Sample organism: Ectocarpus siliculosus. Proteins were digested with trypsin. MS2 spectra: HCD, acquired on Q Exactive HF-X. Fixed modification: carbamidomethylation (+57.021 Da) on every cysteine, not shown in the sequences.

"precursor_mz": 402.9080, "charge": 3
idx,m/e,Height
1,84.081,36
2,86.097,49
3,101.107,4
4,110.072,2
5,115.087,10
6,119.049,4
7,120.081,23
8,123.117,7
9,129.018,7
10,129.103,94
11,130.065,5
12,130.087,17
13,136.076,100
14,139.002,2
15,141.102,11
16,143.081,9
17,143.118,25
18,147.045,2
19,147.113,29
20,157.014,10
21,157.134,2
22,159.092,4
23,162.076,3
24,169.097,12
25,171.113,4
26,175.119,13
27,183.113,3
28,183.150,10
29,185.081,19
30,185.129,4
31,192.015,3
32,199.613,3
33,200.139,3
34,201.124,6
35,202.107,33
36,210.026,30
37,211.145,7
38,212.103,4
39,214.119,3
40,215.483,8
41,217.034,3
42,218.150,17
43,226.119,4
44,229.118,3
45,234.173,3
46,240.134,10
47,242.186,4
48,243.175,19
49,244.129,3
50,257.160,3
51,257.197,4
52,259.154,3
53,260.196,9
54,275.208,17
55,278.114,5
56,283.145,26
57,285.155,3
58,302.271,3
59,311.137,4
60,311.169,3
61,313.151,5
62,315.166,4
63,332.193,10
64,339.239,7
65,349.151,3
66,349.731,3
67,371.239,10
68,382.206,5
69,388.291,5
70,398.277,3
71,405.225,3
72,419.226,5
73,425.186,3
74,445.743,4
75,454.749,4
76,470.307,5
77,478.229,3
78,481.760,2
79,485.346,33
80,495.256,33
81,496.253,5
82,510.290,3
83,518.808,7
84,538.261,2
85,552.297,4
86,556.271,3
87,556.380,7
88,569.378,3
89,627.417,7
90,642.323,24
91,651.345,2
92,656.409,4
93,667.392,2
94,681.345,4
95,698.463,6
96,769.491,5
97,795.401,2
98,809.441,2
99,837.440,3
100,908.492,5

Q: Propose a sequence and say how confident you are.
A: {"GLKVKEYELK": "almost certain, 99%"}

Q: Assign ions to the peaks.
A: 147.113 is y1 | 260.196 is y2 | 552.297 is y4 | 681.345 is y5 | 809.441 is y6 | 405.225 is y6++ | 518.808 is y8++ | 171.113 is b2 | 398.277 is b4 | 129.103 is y1-H2O | 130.087 is y1-NH3 | 242.186 is y2-H2O | 510.290 is y8-NH3++ | 141.102 is b3-H2O++ | 143.118 is a2 | 84.081 is imm. K-NH3 | 86.097 is imm. L/I | 101.107 is imm. K | 136.076 is imm. Y
Probable second peptide in the scan: LDKPNTPAAAAAPIKK/4 at m/z 402.24, with 229.118 is b2 | 275.208 is y2 | 388.291 is y3 | 485.346 is y4 | 556.380 is y5 | 627.417 is y6 | 769.491 is y8